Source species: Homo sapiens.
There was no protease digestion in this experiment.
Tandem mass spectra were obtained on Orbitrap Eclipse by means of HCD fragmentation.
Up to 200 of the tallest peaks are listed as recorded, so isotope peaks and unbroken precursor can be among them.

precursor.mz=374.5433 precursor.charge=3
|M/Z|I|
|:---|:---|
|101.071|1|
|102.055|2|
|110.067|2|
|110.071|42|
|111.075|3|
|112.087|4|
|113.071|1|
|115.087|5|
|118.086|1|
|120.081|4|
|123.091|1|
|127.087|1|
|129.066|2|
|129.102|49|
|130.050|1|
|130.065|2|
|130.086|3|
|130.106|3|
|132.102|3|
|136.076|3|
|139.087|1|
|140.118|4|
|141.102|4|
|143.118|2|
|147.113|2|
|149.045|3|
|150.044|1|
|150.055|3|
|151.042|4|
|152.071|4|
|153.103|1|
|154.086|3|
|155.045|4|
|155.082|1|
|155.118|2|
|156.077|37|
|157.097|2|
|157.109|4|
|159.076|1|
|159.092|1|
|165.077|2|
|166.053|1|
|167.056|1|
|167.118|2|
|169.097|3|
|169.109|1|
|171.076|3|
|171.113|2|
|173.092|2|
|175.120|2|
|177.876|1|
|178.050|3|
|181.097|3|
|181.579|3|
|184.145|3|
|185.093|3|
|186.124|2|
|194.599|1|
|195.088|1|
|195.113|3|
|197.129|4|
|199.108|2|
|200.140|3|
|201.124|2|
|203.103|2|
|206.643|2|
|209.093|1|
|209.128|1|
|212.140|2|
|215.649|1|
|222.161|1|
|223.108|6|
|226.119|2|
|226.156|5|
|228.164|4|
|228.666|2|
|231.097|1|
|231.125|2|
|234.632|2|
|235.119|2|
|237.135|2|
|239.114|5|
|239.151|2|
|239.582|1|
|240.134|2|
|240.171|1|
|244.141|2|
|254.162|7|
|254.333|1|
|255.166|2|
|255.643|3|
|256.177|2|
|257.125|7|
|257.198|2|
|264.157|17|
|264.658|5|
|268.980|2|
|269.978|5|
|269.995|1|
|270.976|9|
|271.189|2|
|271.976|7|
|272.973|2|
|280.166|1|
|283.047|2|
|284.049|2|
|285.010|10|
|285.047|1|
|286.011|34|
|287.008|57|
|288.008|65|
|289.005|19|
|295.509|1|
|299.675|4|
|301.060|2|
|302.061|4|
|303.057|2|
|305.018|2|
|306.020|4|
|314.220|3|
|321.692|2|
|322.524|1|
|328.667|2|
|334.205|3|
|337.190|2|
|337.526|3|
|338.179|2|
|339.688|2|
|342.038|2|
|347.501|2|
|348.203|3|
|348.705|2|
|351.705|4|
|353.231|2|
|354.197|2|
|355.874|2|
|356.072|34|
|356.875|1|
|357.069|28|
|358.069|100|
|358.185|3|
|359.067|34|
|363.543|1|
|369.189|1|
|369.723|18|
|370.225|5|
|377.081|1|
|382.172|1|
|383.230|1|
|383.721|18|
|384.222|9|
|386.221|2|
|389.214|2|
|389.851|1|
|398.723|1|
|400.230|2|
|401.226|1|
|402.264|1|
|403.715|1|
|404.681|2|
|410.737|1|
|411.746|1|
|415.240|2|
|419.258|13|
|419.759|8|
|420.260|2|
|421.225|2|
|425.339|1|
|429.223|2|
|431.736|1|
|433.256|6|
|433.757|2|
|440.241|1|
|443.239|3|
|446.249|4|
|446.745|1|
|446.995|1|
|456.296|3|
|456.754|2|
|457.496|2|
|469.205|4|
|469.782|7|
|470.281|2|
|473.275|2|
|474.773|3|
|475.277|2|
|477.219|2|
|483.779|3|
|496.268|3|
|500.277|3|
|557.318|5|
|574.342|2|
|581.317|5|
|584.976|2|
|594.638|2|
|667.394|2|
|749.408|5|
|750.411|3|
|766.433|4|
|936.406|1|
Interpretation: RVRDAPAVTH
Certainty: almost certain
Modified residues: none | Precursor error: -1.8 ppm | Backbone bonds with an ion: 8 of 9 | Source protein: Zinc finger protein 16 (ZNF16, P17020) | Position in protein: 30-39 | Protein's organism: Homo sapiens | Observed mass: 1120.608 Da | Order not shown by the fragments: R1-V2
Ion assignments: 110.071 immonium H | 111.075 immonium H 13C | 112.087 immonium R-NH3 | 120.081 b2-NH3(2+) | 129.066 y2(2+) | 156.077 y1 | 206.643 b3(2+) | 239.114 y2-H2O | 239.151 b2-NH3 | 255.643 b4-NH3(2+) | 256.177 b2 | 257.125 y2 | 264.157 b4(2+) | 264.658 b4(2+) 13C | 299.675 b5(2+) | 338.179 y3-H2O | 339.688 b6-NH3(2+) | 348.203 b6(2+) | 348.705 b6(2+) 13C | 383.721 b7(2+) | 384.222 b7(2+) 13C | 433.256 b8(2+) | 433.757 b8(2+) 13C | 474.773 b9-H2O(2+) | 475.277 b9-H2O(2+) 13C | 483.779 b9(2+) | 581.317 b5-NH3 | 749.408 b7-NH3 | 750.411 b7-NH3 13C | 766.433 b7